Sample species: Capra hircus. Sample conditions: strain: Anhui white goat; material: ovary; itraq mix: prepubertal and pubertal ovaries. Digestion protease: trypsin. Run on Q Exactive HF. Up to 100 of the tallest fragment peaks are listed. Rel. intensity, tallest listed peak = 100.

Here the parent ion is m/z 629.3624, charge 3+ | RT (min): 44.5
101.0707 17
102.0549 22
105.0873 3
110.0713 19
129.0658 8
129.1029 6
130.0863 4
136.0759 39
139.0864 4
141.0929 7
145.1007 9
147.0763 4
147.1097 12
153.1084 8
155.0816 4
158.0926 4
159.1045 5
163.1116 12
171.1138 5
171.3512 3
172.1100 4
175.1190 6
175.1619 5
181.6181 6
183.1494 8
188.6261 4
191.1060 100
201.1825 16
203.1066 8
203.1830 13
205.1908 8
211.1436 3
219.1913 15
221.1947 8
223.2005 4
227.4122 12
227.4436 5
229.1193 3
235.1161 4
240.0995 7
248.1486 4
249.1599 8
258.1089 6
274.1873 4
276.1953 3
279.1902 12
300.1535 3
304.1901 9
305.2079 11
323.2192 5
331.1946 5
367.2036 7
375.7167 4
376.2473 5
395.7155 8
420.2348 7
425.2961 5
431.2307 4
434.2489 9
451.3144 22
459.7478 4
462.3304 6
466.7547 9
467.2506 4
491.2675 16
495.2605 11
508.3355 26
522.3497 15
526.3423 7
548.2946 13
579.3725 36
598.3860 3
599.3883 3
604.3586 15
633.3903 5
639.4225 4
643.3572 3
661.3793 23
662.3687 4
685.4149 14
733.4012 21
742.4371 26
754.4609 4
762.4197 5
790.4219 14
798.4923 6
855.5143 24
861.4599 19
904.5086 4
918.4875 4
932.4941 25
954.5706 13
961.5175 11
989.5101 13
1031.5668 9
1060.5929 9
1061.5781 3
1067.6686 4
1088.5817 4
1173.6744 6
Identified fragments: y1 +K[iTRAQ8plex] at 451.3144 | y2 +A at 522.3497 | y3 +Y at 685.4149 | y4 +L at 798.4923 | b1 +[iTRAQ8plex]-E[Carbamidomethyl] at 491.2675 | b2 +G at 548.2946 | b3 +L at 661.3793 | b4 +E at 790.4219 | b5 +Q at 918.4875 | b6 +A at 989.5101 | b7 +V at 1088.5817 | y8-H2O++ at 604.3586 | b3-H2O at 643.3572 | a3 at 633.3903 | a4 at 762.4197 | a6 at 961.5175 | a7 at 1060.5929 | Imm-Q at 101.0707 | Imm-E at 102.0549 | Imm-Y at 136.0759 | cleaved tag at 305.2079
Top candidate: [iTRAQ8plex]-E[Carbamidomethyl]GLEQAVLYAK[iTRAQ8plex]
Confidence: 55%
Other candidates: anything else (prob. 45%)